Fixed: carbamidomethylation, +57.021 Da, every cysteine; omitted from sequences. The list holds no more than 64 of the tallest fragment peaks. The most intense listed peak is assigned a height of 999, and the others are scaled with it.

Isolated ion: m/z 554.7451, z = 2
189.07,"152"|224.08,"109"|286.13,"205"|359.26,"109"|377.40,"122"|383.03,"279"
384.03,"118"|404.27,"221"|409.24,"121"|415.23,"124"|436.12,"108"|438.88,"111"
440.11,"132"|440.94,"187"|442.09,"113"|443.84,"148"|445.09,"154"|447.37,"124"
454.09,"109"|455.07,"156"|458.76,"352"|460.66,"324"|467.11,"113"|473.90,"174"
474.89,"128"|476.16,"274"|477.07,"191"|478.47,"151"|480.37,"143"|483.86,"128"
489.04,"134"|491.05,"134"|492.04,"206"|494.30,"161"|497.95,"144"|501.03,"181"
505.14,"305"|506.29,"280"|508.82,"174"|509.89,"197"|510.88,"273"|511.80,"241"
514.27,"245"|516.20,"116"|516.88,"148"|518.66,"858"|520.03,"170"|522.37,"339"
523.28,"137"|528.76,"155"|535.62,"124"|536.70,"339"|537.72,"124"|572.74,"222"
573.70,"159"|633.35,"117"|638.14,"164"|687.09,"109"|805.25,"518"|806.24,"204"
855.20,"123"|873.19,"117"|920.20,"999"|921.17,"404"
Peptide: STDN[+0.9840]GQTWAK - fairly confident
Mods: deamidation on N4
Monoisotopic mass: 1107.4833 Da
Mass error: -6.9 ppm
Share of listed intensity explained: 30%
Backbone bonds with an ion: 5 of 9
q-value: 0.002
Protein match: BNR domain protein (PP_2018, Q88LB7)
Organism: Pseudomonas putida
Precursor neutral mass: 1107.476 Da
Residues whose order the peaks leave open: S1-T2, N4-G5, W8-K10
Fragment ions: 404.27 -> y3 +WAK, 505.14 -> y4 +T, 633.35 -> y5 +Q, 805.25 -> y7 +N[+0.9840]G, 920.20 -> y8 +D, 460.66 -> y8++, 189.07 -> b2 +ST, 476.16 -> b5 +DN[+0.9840]G, 286.13 -> b3-H2O, 687.09 -> b7-H2O, 873.19 -> b8-H2O, 806.24 -> y7 M+1, 921.17 -> y8 M+1

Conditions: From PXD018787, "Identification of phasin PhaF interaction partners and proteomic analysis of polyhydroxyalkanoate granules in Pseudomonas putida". The biological source of the sample is Pseudomonas putida KT2440. Sample details: strain: KT2440; material: PHA granules; medium: M63 nitrogen-limited minimal medium with 15 mM sodium octanoate; time: 24 hours; extract: glycerol gradient granule isolation. Protease: trypsin. The instrument was LTQ Orbitrap Velos, and the fragmentation method was CID. Fragments were measured at unit resolution, so match them within 0.5 m/z.